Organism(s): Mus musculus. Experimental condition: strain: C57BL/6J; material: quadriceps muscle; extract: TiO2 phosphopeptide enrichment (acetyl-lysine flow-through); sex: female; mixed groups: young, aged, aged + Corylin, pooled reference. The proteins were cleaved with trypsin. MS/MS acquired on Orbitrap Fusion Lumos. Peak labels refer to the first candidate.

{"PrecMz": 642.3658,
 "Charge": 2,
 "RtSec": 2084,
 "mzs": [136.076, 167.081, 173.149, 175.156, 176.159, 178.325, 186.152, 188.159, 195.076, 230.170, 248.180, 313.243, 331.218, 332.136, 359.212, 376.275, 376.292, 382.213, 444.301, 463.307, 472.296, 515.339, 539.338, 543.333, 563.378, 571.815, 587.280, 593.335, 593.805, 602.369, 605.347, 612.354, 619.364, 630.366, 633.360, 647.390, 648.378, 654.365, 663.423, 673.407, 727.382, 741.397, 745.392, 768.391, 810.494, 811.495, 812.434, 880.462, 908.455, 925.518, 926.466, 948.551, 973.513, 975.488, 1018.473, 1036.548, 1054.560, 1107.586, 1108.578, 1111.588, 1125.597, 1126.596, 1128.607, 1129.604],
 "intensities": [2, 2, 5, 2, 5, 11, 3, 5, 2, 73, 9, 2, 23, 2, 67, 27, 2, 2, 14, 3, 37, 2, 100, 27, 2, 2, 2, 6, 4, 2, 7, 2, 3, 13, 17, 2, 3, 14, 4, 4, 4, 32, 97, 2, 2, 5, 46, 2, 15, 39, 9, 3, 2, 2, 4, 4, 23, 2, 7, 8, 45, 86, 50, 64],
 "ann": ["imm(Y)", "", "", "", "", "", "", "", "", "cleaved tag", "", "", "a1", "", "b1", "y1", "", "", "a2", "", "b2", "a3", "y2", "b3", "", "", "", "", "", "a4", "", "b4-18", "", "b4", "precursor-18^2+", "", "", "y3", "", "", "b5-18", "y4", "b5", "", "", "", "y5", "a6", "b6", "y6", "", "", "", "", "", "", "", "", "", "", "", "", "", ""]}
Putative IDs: {"[TMT6plex]-EIASDYK[TMT6plex]": "very strong, 99%"}
Precursor mass error: -0.3 ppm; Share of listed intensity explained: 61%; Cleavages seen: 6 of 6; From protein: Nebulin (Neb, A0A571BF58); Organism: Mus musculus; Measured neutral mass: 1282.717 Da; Residues the ladder does not order: none